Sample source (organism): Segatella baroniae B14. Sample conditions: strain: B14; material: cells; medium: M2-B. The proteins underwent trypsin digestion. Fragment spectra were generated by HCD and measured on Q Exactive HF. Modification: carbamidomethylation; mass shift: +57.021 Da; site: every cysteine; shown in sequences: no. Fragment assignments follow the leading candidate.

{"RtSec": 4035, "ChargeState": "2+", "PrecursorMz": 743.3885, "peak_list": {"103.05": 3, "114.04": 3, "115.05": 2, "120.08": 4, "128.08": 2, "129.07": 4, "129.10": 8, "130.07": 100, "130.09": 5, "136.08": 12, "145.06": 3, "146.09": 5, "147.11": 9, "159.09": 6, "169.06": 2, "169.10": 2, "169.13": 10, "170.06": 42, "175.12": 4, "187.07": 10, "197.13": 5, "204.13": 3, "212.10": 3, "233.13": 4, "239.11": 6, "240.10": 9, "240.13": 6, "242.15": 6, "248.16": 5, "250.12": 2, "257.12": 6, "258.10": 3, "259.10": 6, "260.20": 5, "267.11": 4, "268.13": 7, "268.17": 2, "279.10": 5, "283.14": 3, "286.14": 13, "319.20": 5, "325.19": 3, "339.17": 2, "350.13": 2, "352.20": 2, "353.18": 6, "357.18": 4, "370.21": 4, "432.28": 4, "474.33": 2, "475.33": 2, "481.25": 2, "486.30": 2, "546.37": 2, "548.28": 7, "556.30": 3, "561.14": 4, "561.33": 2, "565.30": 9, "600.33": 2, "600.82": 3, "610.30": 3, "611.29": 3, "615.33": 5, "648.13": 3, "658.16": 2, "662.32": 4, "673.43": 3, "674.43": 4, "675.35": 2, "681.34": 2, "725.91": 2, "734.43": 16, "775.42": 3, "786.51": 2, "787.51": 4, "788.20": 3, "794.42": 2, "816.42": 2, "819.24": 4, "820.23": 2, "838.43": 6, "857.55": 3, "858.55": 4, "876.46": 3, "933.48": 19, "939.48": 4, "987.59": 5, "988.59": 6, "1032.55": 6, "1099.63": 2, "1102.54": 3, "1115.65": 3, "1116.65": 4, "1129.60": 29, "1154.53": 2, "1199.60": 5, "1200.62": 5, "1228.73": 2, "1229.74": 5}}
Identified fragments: y1 (175.12), y4 (548.28), y5 (662.32), y7 (876.46), y8 (933.48), y9 (1032.55), y10 (1129.60), y10++ (565.30), y11++ (600.82), b2 (187.07), b3 (286.14), b4 (357.18), y10-H2O++ (556.30), b2-H2O (169.06), b3-H2O (268.13), b4-H2O (339.17), VAP internal (268.17), LNP internal (325.19), F immonium (120.08)
Putative peptide: EGVAPVGTLNPFER
Estimated probability: 99%
Calculated monoisotopic mass: 1484.7623 Da | Precursor mass error: +0.1 ppm | Cleavages seen: 9 of 13 | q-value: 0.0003 | Taxon: Segatella baroniae | Observed mass: 1484.762 Da
Looks chimeric with: QQLQEAIQATILK/2 at m/z 742.43, with y1 (147.11), b2 (257.12), y2 (260.20), b3 (370.21), y4 (474.33), y6 (673.43), y7 (786.51), y8 (857.55), b8 (939.48)